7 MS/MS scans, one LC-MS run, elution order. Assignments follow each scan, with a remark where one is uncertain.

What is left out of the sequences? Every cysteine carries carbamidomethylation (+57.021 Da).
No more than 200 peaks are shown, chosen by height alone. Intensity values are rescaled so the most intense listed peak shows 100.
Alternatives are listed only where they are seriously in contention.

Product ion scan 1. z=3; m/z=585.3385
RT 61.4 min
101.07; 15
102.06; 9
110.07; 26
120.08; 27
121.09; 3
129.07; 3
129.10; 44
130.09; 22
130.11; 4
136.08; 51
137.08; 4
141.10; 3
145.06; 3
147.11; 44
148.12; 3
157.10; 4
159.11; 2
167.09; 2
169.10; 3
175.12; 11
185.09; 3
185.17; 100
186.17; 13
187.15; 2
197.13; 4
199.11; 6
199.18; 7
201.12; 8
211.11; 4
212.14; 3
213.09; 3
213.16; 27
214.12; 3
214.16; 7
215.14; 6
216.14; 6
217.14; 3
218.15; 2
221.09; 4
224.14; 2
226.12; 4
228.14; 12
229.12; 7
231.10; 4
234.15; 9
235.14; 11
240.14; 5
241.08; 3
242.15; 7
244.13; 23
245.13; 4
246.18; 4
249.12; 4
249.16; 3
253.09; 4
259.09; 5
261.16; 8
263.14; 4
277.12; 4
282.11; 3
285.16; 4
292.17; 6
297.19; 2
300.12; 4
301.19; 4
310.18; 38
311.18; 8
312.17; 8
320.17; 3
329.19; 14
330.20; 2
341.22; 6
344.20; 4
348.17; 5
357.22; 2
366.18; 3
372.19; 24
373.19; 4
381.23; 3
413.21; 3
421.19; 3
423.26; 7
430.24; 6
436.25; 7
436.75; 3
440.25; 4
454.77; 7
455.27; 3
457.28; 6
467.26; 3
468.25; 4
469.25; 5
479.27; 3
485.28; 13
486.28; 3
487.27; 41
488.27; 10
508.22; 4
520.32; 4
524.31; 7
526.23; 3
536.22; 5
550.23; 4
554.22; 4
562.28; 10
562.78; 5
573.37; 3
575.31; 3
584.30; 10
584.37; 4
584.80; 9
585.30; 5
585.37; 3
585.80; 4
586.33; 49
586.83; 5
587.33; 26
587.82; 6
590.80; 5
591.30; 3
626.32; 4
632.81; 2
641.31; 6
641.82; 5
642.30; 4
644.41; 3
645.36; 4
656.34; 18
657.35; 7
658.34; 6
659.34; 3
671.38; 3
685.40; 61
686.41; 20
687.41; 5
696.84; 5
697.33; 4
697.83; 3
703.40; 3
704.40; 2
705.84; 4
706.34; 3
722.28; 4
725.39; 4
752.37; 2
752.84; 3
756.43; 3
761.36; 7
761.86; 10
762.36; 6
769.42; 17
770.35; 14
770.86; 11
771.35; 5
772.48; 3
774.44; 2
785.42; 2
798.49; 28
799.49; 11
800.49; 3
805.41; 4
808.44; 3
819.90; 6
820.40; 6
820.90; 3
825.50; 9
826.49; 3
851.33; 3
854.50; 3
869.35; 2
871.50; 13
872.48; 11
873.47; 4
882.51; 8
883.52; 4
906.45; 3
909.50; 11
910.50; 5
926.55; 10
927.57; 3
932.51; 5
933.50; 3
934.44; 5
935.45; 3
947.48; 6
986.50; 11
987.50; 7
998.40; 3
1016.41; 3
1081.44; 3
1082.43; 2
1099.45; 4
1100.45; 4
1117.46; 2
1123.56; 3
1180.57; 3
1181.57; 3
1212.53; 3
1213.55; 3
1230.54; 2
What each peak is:
147.11	y1
246.18	y2
575.31	y5
703.40	y6
774.44	y7
871.50	y8
436.25	y8²⁺
656.34	b5
769.42	b6
882.51	b7
129.10	y1-H2O
130.09	y1-NH3
357.22	y3-H2O
756.43	y7-H2O
381.23	b3-NH3
101.07	a1
102.06	Imm-E
130.11	y1-H2O 13C
148.12	y1 13C
436.75	y8²⁺ 13C
883.52	b7 13C
Peptide matches: {"QRLEEILPAKAEEVK picked at isotope +1": 0.35, "none of these": 0.65}

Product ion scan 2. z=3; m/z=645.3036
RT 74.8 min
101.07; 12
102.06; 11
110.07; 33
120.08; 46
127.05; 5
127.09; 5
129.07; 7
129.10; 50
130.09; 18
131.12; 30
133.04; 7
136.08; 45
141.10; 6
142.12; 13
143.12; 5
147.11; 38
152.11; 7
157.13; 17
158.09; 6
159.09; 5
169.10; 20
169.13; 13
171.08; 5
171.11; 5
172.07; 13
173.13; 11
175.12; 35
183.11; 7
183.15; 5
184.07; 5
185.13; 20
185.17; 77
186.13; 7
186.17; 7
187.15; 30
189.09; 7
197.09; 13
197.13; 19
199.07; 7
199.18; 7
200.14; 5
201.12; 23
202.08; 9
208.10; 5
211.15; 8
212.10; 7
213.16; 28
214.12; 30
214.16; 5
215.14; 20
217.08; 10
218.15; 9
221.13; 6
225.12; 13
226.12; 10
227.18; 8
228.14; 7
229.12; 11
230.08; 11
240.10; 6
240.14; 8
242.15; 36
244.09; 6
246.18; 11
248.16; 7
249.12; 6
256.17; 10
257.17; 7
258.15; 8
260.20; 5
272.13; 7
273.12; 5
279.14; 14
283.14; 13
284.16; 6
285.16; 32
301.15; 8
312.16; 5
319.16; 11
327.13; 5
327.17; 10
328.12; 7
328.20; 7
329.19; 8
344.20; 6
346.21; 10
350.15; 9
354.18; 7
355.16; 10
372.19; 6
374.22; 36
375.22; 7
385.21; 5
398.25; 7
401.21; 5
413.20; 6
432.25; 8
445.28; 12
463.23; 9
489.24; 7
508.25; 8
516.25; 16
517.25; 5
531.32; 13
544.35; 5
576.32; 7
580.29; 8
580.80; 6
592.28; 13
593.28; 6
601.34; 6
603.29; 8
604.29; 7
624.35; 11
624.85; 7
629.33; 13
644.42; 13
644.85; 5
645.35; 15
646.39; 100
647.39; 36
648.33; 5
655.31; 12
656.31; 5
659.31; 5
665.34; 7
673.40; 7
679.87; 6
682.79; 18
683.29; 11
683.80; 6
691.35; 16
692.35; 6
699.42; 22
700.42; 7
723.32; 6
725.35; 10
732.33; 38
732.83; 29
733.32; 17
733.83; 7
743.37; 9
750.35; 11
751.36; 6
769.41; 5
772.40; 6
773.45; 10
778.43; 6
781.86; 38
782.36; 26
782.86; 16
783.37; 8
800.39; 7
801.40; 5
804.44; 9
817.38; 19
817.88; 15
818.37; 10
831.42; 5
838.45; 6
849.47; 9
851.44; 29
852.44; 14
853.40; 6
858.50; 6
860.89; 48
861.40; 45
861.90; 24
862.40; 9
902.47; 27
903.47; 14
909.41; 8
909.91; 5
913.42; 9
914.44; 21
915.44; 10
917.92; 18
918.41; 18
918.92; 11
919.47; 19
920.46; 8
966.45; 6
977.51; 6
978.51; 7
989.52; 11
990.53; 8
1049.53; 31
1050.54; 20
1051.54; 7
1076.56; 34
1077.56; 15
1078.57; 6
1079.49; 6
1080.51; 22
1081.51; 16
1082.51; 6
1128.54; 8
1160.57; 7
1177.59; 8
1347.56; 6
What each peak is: none made
Peptide matches: no confident match

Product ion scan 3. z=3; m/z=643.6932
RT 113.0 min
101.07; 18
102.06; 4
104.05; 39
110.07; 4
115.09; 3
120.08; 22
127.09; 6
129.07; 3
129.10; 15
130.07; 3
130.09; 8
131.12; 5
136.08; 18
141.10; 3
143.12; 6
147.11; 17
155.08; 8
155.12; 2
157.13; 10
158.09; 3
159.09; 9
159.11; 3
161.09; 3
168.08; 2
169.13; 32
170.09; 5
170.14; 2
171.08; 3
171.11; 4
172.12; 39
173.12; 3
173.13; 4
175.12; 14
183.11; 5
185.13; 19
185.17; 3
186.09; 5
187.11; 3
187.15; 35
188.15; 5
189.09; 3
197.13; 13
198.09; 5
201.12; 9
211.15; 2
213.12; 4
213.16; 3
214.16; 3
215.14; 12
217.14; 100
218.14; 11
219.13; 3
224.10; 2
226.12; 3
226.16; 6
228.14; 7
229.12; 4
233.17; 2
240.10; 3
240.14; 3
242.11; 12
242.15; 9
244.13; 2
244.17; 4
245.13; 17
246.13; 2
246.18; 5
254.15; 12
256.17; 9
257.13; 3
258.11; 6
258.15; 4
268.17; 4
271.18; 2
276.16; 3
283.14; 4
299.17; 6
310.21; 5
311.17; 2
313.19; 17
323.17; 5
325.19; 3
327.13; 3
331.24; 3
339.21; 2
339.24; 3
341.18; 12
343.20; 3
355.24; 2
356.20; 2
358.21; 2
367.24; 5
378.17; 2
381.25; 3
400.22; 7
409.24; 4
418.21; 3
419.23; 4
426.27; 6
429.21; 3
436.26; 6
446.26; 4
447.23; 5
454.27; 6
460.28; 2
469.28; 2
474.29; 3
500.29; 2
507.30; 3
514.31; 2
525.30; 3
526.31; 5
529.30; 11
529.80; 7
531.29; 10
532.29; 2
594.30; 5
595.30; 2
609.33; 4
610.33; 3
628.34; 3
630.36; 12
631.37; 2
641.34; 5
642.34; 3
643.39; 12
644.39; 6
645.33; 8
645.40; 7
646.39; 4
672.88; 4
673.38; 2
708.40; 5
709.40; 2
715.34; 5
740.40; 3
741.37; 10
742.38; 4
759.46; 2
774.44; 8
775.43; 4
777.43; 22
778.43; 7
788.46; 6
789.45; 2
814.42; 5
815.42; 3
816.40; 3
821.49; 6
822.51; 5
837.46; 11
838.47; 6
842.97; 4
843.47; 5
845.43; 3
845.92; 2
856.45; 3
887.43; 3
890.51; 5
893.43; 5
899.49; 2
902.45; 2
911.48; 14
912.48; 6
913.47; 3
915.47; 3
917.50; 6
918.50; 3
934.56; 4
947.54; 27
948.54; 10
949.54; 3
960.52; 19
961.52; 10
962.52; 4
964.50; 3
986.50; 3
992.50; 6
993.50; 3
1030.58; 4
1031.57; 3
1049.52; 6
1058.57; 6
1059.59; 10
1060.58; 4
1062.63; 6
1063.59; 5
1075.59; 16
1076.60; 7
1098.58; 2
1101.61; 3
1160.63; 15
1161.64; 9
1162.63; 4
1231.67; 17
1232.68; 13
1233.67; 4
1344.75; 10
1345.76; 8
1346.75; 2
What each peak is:
147.11	y1
246.18	y2
173.13	y3²⁺
460.28	y4
645.40	y6
774.44	y7
960.52	y8
1059.59	y9
1160.63	y10
1231.67	y11
1344.75	y12
672.88	y12²⁺
842.97	y16²⁺
245.13	b2
129.10	y1-H2O
130.09	y1-NH3
890.51	y17-H2O²⁺
217.14	a2
224.10	internal SGP-H2O
240.14	internal LSG-H2O
242.11	internal SGP
254.15	internal GPV
258.15	internal LSG
310.21	internal PVL
341.18	internal SGPV
343.20	internal KDV
367.24	internal GPVL
381.25	internal PVLA
400.22	internal GKDV
102.06	Imm-E
104.05	Imm-M
159.09	Imm-W
218.14	a2 13C
246.13	b2 13C
673.38	y12²⁺ 13C
843.47	y16²⁺ 13C
961.52	y8 13C
962.52	y8 13C2
1161.64	y10 13C
1232.68	y11 13C
1345.76	y12 13C
Peptide matches: {"MLSGPVLATVWEGKDVVK": 0.99}
Chemical formula: C88H145N21O25S
From protein: Nucleoside diphosphate kinase (YNK1, Q5AG68)
Termini: one end was not made by the enzyme
Order not fixed by the main ion series: M1-L2, S3-V6, G13-K14

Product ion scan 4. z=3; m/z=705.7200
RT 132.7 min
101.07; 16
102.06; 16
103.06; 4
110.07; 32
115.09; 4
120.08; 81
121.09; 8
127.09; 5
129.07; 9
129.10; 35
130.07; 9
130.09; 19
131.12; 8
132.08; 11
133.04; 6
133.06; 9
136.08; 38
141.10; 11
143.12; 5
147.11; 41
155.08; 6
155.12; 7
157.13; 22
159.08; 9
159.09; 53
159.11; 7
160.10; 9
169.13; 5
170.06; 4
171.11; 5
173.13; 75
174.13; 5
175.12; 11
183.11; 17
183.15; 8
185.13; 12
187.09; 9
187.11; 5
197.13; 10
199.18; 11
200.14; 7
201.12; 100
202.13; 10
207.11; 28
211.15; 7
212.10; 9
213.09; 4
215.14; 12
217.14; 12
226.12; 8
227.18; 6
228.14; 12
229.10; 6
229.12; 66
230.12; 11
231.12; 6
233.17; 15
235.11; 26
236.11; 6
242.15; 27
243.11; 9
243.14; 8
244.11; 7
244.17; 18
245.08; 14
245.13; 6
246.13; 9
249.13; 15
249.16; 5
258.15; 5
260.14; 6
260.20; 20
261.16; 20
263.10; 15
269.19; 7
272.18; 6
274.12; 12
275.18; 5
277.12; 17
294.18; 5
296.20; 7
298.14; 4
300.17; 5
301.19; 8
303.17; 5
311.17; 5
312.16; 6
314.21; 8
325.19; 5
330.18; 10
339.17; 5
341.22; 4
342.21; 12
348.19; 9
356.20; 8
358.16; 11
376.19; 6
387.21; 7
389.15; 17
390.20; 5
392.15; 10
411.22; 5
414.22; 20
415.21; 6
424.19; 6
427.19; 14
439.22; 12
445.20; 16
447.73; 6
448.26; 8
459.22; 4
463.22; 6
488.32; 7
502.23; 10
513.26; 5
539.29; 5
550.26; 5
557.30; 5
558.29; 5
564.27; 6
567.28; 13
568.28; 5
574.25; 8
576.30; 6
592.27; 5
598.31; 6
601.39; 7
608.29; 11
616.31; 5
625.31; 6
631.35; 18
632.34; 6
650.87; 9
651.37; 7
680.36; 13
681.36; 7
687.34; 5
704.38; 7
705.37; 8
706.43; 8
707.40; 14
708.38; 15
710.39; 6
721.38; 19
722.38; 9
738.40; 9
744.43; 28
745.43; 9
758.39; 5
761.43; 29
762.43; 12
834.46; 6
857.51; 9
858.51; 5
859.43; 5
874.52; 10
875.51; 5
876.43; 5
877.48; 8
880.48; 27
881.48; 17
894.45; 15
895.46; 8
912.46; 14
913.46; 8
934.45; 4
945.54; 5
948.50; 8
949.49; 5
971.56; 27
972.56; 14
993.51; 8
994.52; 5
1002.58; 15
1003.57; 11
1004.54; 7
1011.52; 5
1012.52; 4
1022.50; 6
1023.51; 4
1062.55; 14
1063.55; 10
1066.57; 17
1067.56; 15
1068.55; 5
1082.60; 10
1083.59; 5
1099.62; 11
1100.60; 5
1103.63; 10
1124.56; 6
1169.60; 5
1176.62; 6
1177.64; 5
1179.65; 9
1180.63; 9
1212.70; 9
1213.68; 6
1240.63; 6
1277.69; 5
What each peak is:
147.11	y1
260.20	y2
488.32	y4
601.39	y5
761.43	y6
874.52	y7
945.54	y8
1002.58	y9
1103.63	y10
414.22	b3
625.31	b5
738.40	b6
912.46	b8
1011.52	b9
1169.60	b11
1240.63	b12
129.10	y1-H2O
130.09	y1-NH3
680.36	y13-NH3²⁺
608.29	b5-NH3
721.38	b6-NH3
894.45	b8-H2O
447.73	b8-H2O²⁺
993.51	b9-H2O
576.30	b11-H2O²⁺
249.16	a2
110.07	Imm-H
133.04	Imm-C(cam)
136.08	Imm-Y
722.38	b6-NH3 13C
762.43	y6 13C
895.46	b8-H2O 13C
913.46	b8 13C
994.52	b9-H2O 13C
1012.52	b9 13C
Peptide matches: {"IYHPNISSVTGAICLDILK picked at isotope +1": 0.99}
Chemical formula: C95H156N24O28S
From protein: Ubiquitin-conjugating enzyme E2 1 (CAALFM_C604280WA, A0A1D8PQD4)
Order not fixed by the main ion series: I1-H3, P4-N5, D16-I17

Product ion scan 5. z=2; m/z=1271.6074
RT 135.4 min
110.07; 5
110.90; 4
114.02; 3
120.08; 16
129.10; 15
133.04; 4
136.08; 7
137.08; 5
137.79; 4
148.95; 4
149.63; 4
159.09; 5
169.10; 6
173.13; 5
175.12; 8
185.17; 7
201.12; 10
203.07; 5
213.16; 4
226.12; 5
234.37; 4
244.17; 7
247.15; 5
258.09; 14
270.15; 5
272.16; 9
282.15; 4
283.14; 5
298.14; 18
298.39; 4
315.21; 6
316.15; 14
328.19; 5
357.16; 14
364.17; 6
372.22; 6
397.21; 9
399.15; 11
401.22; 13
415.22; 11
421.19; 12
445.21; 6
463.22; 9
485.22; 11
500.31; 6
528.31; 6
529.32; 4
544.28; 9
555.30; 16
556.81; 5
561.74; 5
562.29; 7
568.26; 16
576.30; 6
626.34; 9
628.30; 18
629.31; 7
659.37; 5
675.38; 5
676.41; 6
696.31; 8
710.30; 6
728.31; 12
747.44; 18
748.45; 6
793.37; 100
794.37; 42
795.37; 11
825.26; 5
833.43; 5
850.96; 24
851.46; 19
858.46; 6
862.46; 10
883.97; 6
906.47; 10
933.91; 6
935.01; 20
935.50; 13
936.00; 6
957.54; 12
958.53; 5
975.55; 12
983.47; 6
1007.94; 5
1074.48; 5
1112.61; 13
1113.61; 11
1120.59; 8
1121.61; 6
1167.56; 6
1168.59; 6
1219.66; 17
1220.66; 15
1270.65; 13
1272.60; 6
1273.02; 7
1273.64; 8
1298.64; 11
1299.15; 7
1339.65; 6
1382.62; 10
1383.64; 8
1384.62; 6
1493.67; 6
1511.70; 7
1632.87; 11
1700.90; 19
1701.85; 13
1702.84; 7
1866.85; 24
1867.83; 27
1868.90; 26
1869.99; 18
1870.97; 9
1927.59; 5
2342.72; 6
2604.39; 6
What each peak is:
364.17	y3
421.19	y4
568.26	y5
696.31	y7
793.37	y8
906.47	y9
1167.56	y11
1382.62	y14
1866.85	y18
933.91	y18²⁺
213.16	b2
328.19	b3
415.22	b4
528.31	b5
675.38	b6
1273.64	b12
129.10	y1-H2O
1493.67	y15-NH3
397.21	b4-H2O
185.17	a2
500.31	a5
226.12	internal PGA
298.14	internal LDS-H2O
316.15	internal LDS
357.16	internal PCV
463.22	internal DSLF
485.22	internal PCVQ
120.08	Imm-F
133.04	Imm-C(cam)
529.32	b5 13C
794.37	y8 13C
Peptide matches: {"VLDSLFPCVQGGTTCIPGAFGCGK picked at isotope +1": 0.99}
Chemical formula: C110H173N29O34S3
From protein: V-type proton ATPase catalytic subunit A (TFP1, Q5AJB1)
Order not fixed by the main ion series: V1-L2, P7-Q10, T14-C15, G18-A19, C22-K24

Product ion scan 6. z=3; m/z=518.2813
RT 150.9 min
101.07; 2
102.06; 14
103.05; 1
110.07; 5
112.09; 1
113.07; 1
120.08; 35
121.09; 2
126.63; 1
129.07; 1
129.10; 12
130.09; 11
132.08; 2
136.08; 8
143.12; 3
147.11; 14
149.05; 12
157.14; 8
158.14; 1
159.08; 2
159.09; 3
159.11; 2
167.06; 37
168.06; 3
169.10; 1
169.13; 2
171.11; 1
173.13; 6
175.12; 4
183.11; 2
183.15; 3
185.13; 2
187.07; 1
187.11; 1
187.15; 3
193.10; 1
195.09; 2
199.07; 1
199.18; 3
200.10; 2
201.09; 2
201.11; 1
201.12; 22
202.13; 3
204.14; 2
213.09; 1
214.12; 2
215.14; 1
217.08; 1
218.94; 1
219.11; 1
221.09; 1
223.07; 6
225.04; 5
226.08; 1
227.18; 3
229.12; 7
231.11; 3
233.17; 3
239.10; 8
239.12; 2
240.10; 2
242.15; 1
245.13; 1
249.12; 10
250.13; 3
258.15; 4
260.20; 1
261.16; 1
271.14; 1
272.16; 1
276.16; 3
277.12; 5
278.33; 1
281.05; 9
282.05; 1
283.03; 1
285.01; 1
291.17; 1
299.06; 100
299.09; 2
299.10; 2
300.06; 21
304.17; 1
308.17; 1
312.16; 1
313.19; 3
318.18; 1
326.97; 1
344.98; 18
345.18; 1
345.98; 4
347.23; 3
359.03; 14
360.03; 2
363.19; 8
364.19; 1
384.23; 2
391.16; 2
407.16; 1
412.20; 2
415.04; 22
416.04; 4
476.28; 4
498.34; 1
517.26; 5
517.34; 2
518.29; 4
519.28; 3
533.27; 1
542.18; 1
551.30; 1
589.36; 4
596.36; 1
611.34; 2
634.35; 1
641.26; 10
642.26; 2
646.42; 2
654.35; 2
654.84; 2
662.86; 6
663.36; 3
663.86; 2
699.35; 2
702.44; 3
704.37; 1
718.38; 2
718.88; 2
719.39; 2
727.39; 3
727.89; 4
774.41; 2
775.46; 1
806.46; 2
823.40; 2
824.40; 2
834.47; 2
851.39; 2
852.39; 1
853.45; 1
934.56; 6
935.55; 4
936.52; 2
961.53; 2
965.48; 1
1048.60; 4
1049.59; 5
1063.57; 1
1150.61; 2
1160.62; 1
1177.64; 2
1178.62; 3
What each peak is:
147.11	y1
276.16	y2
363.19	y3
476.28	y4
589.36	y5
702.44	y6
1177.64	y10
662.86	y11²⁺
727.39	y12²⁺
229.12	b2
641.26	b5
851.39	b7
129.10	y1-H2O
130.09	y1-NH3
258.15	y2-H2O
345.18	y3-H2O
1160.62	y10-NH3
654.35	y11-NH3²⁺
718.38	y12-H2O²⁺
201.12	a2
823.40	a7
542.18	internal EFE(+21.98)N
102.06	Imm-E
120.08	Imm-F
121.09	Imm-F 13C
202.13	a2 13C
364.19	y3 13C
642.26	b5 13C
654.84	y11-NH3²⁺ 13C
663.36	y11²⁺ 13C
663.86	y11²⁺ 13C2
718.88	y12-H2O²⁺ 13C
727.89	y12²⁺ 13C
824.40	a7 13C
Peptide matches: {"VEFENPLILLSEK and a sodium ion in place of a proton (+21.982 Da), position not fixed by the fragments": 0.90}
From protein: Heat shock protein 60, mitochondrial (HSP60, O74261)

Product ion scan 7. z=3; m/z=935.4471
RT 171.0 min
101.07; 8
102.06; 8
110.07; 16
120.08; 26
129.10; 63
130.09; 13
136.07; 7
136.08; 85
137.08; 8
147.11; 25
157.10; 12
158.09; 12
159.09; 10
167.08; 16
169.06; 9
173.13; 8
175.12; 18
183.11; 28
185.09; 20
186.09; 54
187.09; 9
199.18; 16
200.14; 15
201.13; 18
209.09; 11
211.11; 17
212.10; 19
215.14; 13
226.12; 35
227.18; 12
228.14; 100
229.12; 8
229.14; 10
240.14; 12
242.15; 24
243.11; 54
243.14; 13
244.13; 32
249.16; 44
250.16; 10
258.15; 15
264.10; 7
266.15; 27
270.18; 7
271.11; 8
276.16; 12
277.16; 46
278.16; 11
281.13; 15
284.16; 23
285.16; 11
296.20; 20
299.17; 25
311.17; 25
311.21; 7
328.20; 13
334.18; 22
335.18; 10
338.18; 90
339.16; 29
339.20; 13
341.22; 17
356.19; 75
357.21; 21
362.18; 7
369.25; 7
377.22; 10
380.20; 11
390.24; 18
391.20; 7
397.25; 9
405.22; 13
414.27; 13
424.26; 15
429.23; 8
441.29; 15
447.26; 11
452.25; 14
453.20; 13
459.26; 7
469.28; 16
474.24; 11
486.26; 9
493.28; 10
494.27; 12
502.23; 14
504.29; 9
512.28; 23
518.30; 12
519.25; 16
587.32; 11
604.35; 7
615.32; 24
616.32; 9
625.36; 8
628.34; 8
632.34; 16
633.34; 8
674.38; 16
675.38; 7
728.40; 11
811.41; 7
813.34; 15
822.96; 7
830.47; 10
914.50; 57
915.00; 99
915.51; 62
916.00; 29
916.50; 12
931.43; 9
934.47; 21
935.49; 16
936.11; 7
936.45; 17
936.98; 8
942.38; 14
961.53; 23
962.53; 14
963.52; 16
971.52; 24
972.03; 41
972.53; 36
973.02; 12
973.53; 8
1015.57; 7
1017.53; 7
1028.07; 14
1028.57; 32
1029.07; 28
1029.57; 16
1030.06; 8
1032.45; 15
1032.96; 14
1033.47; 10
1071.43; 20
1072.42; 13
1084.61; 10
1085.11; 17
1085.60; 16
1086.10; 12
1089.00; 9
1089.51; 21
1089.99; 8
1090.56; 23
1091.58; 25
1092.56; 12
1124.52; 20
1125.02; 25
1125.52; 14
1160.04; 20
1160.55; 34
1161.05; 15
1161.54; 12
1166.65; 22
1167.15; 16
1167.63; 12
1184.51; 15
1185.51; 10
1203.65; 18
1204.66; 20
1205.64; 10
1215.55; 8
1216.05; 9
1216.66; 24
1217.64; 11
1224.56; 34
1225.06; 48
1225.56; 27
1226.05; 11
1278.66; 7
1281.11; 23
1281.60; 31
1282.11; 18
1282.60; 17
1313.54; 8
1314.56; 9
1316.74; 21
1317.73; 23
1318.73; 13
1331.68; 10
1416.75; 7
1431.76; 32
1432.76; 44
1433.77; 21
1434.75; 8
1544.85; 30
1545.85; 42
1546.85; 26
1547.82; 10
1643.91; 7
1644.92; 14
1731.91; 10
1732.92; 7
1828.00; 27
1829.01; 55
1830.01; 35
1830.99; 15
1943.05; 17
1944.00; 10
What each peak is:
175.12	y1
338.18	y2
453.20	y3
813.34	y7
942.38	y8
1071.43	y9
1184.51	y10
931.43	y16²⁺
1032.45	y18²⁺
1089.00	y19²⁺
1124.52	y20²⁺
1160.04	y21²⁺
1224.56	y22²⁺
1281.11	y23²⁺
244.13	b2
357.21	b3
486.26	b4
628.34	b6
158.09	y1-NH3
1215.55	y22-H2O²⁺
226.12	b2-H2O
339.20	b3-H2O
811.41	b8-NH3
101.07	Imm-Q
102.06	Imm-E
136.08	Imm-Y
137.08	Imm-Y 13C
1125.02	y20²⁺ 13C
1125.52	y20²⁺ 13C2
1160.55	y21²⁺ 13C
1161.05	y21²⁺ 13C2
1185.51	y10 13C
1216.05	y22-H2O²⁺ 13C
1225.06	y22²⁺ 13C
1225.56	y22²⁺ 13C2
1281.60	y23²⁺ 13C
1282.11	y23²⁺ 13C2
1282.60	y23²⁺ 13C3
Peptide matches: {"DKIEAALSDALQTLEIEESSADDYR + a sodium ion in place of a proton (+21.982 Da) (site open)": 0.90}
From protein: Hsp70 chaperone Ssb (SSB1, Q5A397)

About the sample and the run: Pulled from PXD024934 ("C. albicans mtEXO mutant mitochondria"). Species: Candida albicans. Sample conditions: material: isolated mitochondria; extract: FASP trypsin digest. The peptides come from proteins digested with trypsin. How were the spectra acquired? On LTQ Orbitrap Elite, using HCD.